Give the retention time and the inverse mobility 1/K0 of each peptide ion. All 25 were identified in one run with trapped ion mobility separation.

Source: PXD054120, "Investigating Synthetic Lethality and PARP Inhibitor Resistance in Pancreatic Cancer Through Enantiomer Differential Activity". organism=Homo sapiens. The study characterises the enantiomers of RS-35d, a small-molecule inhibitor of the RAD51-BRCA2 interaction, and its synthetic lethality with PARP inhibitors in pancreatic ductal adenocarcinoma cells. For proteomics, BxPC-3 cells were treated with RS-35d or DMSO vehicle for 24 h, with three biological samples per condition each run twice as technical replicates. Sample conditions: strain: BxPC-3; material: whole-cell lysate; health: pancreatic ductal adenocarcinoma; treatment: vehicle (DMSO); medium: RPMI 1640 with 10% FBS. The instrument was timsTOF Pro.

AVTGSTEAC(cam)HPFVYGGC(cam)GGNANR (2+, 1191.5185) RT 23.6 min; 1/K0 = 1.243
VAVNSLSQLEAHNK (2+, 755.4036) RT 24.9 min; 1/K0 = 1.080
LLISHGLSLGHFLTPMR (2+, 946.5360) RT 42.3 min; 1/K0 = 1.260
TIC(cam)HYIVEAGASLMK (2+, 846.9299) RT 39.3 min; 1/K0 = 1.111
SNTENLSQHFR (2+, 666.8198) RT 17.6 min; 1/K0 = 0.963
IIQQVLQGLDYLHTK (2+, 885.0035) RT 43.6 min; 1/K0 = 1.194
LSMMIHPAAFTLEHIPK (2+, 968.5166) RT 40.0 min; 1/K0 = 1.246
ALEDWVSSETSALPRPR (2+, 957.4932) RT 40.2 min; 1/K0 = 1.195
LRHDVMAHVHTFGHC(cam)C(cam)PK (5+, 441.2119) RT 17.0 min; 1/K0 = 0.803
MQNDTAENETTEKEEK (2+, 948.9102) RT 12.5 min; 1/K0 = 1.097
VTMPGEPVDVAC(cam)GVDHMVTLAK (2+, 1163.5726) RT 43.5 min; 1/K0 = 1.329
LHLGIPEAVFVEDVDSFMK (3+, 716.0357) RT 56.9 min; 1/K0 = 0.928
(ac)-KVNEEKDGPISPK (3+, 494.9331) RT 12.0 min; 1/K0 = 0.794
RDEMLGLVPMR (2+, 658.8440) RT 35.0 min; 1/K0 = 0.946
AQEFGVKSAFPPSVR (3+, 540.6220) RT 28.5 min; 1/K0 = 0.832
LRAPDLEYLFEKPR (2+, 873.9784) RT 39.1 min; 1/K0 = 1.106
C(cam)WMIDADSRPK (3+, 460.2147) RT 26.3 min; 1/K0 = 0.794
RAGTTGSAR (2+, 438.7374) RT 7.6 min; 1/K0 = 0.801
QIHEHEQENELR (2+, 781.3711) RT 11.9 min; 1/K0 = 1.016
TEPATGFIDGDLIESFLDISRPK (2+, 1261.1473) RT 55.5 min; 1/K0 = 1.355
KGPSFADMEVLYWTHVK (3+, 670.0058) RT 43.2 min; 1/K0 = 0.935
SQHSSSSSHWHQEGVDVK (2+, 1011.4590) RT 12.8 min; 1/K0 = 1.125
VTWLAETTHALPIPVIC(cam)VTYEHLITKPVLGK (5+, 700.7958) RT 54.0 min; 1/K0 = 0.989
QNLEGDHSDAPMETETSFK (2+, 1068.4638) RT 25.6 min; 1/K0 = 1.172
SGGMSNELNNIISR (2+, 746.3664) RT 35.4 min; 1/K0 = 1.018